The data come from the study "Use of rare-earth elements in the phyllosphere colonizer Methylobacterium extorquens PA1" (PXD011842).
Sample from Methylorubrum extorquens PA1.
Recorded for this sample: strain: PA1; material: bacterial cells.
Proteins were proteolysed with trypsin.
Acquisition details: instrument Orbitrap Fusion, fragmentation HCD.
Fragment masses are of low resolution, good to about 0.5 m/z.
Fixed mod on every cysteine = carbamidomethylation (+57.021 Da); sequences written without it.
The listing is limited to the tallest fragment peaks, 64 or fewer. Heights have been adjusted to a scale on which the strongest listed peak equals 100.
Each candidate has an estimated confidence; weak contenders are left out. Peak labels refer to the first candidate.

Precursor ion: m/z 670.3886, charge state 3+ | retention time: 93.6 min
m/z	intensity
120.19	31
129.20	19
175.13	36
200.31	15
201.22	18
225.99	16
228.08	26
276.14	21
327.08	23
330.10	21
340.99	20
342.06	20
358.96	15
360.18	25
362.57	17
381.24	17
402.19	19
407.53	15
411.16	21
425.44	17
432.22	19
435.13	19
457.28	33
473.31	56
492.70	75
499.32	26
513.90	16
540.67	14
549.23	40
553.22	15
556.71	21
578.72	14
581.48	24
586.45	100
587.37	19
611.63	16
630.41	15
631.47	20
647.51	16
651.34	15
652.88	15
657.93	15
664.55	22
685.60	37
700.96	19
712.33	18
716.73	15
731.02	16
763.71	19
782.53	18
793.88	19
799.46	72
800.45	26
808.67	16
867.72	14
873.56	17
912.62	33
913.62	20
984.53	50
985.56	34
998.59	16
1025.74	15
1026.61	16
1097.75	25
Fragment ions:
- y1, 175.13
- a2, 201.22
- y3, 360.18
- b8(2+) or y8(2+), 457.28
- y4, 473.31
- b9(2+), 492.70
- y10(2+) or b10(2+), 549.23
- y5, 586.45
- y5 isotope, 587.37
- parent-H2O(3+), 664.55
- y6, 685.60
- b13(2+), 712.33
- y7-NH3, 782.53
- y7, 799.46
- y7 isotope, 800.45
- b16-H2O(2+), 873.56
- y8, 912.62
- b9, 984.53
- b9 isotope, 985.56
- y9, 1025.74
- b10, 1097.75
Top candidate: IDRTQAEVALLNVLINAR, 99%
Monoisotopic mass: 2008.1429 Da | Matched intensity: 50% | Cleavages seen: 8 of 17 | Residues whose order the peaks leave open: I1-A9, N16-A17